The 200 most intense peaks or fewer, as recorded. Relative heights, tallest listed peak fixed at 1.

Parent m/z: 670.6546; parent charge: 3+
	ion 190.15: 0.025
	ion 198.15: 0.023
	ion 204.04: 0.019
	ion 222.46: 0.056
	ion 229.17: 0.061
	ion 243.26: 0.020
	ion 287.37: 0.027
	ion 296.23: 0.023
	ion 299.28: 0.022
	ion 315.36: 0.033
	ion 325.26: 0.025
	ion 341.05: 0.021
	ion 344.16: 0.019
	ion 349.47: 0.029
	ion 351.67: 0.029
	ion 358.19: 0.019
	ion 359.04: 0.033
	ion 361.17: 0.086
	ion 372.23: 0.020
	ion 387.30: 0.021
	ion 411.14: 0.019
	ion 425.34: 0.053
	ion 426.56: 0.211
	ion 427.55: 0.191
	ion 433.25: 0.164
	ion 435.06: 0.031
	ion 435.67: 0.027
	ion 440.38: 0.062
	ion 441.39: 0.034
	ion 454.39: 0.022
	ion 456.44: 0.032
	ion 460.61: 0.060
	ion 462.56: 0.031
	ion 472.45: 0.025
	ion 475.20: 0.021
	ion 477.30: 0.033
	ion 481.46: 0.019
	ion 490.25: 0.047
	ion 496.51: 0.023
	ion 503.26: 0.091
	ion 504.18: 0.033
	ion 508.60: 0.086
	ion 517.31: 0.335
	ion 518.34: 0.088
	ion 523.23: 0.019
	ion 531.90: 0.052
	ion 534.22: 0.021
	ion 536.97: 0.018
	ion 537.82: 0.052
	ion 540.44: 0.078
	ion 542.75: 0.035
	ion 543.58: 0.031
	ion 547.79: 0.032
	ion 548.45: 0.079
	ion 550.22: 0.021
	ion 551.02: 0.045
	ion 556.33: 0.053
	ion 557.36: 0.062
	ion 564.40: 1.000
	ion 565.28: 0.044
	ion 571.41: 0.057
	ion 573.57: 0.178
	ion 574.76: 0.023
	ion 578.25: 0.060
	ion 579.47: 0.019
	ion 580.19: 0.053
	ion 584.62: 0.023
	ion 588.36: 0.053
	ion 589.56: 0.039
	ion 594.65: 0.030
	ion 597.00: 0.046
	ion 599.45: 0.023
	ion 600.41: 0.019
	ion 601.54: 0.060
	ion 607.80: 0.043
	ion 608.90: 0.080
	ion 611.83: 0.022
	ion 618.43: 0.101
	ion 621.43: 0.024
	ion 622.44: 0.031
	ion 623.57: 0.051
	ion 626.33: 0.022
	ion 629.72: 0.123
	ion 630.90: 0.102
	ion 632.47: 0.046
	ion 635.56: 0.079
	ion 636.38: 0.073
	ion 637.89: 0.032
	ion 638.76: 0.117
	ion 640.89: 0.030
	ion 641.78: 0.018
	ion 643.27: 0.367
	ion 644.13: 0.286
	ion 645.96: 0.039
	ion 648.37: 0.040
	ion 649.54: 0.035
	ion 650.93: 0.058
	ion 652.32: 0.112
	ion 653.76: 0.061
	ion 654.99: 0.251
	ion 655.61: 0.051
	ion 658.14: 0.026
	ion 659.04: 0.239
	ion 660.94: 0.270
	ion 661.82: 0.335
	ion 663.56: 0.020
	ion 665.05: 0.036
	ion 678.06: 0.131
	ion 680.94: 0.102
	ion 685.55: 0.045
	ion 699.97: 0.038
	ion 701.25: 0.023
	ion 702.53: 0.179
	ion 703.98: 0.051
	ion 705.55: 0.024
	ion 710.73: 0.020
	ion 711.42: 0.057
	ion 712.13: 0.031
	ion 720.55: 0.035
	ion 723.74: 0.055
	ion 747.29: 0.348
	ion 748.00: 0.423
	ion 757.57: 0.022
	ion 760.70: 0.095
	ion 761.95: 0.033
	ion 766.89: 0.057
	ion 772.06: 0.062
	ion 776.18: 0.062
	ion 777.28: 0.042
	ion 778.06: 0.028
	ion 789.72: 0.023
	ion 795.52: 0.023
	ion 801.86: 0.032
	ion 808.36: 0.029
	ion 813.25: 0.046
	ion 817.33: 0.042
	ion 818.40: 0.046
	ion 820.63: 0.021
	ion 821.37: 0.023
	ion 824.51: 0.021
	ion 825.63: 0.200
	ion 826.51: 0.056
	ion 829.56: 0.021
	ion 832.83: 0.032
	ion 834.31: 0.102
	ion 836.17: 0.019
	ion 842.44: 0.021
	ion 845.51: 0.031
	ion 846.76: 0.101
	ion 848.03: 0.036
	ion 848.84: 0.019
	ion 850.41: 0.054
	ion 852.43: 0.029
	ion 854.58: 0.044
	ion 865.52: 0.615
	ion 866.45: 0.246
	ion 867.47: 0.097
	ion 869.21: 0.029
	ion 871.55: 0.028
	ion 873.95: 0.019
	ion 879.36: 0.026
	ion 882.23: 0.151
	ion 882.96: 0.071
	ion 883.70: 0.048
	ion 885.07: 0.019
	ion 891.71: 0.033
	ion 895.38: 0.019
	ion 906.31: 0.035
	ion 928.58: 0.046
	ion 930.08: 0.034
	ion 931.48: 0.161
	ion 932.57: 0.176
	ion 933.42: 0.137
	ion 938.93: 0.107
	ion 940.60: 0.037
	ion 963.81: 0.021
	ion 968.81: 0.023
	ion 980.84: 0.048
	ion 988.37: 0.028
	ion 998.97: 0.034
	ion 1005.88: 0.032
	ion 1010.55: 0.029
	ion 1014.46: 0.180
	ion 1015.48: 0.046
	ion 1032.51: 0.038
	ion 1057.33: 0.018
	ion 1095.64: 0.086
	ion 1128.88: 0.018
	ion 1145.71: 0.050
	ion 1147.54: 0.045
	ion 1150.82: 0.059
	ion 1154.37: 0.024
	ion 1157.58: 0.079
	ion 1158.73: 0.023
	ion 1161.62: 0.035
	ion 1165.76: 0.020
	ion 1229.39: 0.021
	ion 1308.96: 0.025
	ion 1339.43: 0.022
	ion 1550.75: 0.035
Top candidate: LDVDQC(+57.02)AETIYNAGVDVK (99%)
Mods: carbamidomethylation on C6
Elemental formula: C85H136N22O32S
Calculated monoisotopic mass: 2008.9412 Da
Error: +0.4 ppm
Matched intensity: 31%
Backbone bonds with an ion: 8 of 17
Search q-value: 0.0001
Protein's organism: Eubacterium limosum
Fragment matches: [(564.40, "b(10)-H2O^2"), (865.52, "y(8)"), (747.29, "b(13)^2"), (517.31, "y(5)"), (654.99, "b(11)^2"), (866.45, "y(8) M+1"), (825.63, "b(15)^2"), (1014.46, "b(9)-H2O"), (702.53, "y(7)"), (573.57, "b(10)^2"), (932.57, "b(17)^2"), (433.25, "y(8)^2"), (931.48, "b(8)"), (518.34, "y(5) M+1"), (361.17, "y(3)"), (588.36, "y(6)"), (1145.71, "b(10)"), (1015.48, "b(9)-H2O M+1"), (1032.51, "b(9)")]

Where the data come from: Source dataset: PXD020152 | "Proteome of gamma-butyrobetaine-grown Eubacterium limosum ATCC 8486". Sample from Eubacterium limosum. Experimental condition: strain: ATCC 8486; genome: CP019962.1; material: cells; treatment: gamma-butyrobetaine as growth substrate; dose: 50 mM; medium: defined anaerobic low salt medium. For digestion, trypsin was used. The spectra were recorded on Orbitrap Fusion. Expect fragment mass errors of up to 0.5 m/z.